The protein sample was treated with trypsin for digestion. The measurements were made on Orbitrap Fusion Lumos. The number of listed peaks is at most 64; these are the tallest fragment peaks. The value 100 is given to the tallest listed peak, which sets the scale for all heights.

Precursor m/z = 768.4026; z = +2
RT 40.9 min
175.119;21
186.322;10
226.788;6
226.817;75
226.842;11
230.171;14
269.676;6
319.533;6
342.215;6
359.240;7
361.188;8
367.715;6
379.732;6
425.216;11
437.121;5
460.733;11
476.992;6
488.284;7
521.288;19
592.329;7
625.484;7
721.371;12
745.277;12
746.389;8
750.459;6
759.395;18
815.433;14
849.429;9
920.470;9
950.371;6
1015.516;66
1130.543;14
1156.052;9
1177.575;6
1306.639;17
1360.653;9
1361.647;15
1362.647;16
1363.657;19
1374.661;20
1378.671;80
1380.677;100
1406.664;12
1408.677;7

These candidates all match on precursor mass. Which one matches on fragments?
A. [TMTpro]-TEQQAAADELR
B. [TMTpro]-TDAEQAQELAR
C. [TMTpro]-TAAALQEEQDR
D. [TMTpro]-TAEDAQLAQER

[TMTpro]-TDAEQAQELAR, option B. Ion matches (b and y): 2 for A, 12 for B, 2 for C and 5 for D.

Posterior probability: 0.99
Peak annotations: y9 (1015.52) | y1 (175.12) | b2 (521.29) | precursor-H2O^2 (759.40) | y10 (1130.54) | y7 (815.43) | b4 (721.37) | b6 (920.47) | b5 (849.43) | y4 (488.28) | y3 (359.24) | b3 (592.33) | y3-NH3 (342.22) | b8 (1177.58)